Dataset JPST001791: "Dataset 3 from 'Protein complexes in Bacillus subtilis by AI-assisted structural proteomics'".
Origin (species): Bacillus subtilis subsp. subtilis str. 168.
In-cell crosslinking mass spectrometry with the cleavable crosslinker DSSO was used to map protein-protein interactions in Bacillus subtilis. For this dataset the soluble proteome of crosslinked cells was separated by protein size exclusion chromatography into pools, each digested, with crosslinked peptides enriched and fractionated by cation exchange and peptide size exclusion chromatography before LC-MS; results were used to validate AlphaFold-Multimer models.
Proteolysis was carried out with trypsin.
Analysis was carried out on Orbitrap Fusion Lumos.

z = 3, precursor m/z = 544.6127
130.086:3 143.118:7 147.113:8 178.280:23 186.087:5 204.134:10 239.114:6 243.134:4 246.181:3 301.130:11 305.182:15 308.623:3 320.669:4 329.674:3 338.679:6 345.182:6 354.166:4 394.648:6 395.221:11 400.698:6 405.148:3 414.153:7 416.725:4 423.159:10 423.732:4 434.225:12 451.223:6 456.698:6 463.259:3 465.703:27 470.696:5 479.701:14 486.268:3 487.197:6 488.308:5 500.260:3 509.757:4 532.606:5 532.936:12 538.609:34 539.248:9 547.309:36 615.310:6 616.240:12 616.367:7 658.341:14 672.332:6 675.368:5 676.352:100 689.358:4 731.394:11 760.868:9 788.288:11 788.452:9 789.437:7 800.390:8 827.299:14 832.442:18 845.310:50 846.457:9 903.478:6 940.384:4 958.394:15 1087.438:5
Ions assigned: {"y1-NH3": 130.09, "y1": 147.11, "y2": 246.18, "b7^2": 400.70, "y7^2": 416.73, "b8^2": 451.22, "b4": 486.27, "y4": 488.31, "y9-H2O^2": 500.26, "precursor-H2O^3": 538.61, "b5": 615.31, "y5": 616.37, "b6": 672.33, "y6": 731.39, "b7": 800.39, "y7": 832.44}
Candidates:
1. ERLSEGQTDQELVK - confident, 99%
Modifications: none | Elemental formula: C67H114N20O27 | Backbone bonds with an ion: 9 of 13 | From protein: Transcription-repair-coupling factor (mfd, P37474) | Location: 272-285 | Precursor neutral mass: 1630.816 Da | Residues the ladder does not order: E1-S4, E11-L12